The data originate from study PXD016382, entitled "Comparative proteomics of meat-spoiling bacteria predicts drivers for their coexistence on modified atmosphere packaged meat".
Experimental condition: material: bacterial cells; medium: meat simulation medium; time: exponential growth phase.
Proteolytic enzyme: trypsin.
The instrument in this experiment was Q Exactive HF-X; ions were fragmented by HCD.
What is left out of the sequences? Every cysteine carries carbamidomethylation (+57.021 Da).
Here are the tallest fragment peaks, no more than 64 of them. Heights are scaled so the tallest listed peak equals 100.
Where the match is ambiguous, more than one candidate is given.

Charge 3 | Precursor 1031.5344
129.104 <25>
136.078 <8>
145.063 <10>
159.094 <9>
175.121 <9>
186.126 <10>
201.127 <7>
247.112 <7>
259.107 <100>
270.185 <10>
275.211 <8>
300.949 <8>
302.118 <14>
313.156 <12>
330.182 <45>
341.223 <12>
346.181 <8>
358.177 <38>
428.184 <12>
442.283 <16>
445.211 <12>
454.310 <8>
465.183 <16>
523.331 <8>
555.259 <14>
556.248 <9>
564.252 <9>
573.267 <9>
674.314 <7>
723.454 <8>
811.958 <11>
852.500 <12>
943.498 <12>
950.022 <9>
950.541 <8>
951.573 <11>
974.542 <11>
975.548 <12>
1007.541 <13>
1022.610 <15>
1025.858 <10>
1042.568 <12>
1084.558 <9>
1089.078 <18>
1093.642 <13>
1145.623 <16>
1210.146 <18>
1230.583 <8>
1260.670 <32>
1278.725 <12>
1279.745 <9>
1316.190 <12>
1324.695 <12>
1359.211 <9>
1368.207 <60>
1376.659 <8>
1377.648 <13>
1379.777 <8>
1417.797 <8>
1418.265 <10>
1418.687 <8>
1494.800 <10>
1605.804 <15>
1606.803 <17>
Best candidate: SGNVSQTELYDYLKDTGGAAAVESLTFKK - near certain
Modified residues: none
Precursor error: +15.0 ppm
Share of listed intensity explained: 67%
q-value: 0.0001
Taxon: Brochothrix thermosphacta
Precursor neutral mass: 3091.581 Da
Peak identities: 129.104 (y1-18) | 136.078 (imm Y) | 145.063 (b2) | 201.127 (int. SL) | 259.107 (b3) | 275.211 (y2) | 330.182 (a4) | 358.177 (b4) | 428.184 (b5-17) | 445.211 (b5) | 523.331 (y4) | 555.259 (b6-18) | 556.248 (b6-17) | 573.267 (b6) | 674.314 (b7) | 723.454 (y6) | 811.958 (y16^2+) | 852.500 (y7) | 950.022 (y18^2+) | 951.573 (y8) | 1007.541 (y19^2+) | 1022.610 (y9) | 1025.858 (prec-17^3+) | 1089.078 (y20^2+) | 1093.642 (y10) | 1145.623 (y21^2+) | 1210.146 (y22^2+) | 1260.670 (y23^2+) | 1278.725 (y13) | 1316.190 (y24-17^2+) | 1324.695 (y24^2+) | 1359.211 (y25-18^2+) | 1368.207 (y25^2+) | 1379.777 (y14) | 1494.800 (y15)